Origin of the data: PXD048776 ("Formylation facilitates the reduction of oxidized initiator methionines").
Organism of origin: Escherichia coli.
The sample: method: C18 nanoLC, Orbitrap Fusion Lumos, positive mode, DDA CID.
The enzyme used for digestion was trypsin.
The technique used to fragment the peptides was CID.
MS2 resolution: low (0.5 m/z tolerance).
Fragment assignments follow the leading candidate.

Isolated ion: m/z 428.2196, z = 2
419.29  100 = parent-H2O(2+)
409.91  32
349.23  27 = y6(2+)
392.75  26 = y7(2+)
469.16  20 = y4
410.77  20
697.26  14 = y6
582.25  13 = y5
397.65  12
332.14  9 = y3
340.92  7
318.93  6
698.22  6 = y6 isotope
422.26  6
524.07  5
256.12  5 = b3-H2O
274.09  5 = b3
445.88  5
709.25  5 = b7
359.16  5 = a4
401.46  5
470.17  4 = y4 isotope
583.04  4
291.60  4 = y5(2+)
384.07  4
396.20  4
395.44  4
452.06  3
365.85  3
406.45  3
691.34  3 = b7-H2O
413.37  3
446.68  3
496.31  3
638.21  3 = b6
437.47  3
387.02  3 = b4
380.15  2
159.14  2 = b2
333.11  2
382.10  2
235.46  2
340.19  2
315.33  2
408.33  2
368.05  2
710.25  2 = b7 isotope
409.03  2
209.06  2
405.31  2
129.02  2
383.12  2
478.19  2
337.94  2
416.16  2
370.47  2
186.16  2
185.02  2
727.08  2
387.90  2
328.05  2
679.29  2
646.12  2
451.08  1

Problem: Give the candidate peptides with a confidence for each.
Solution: ASDLHNAK
Probability: 99%
Other contenders: none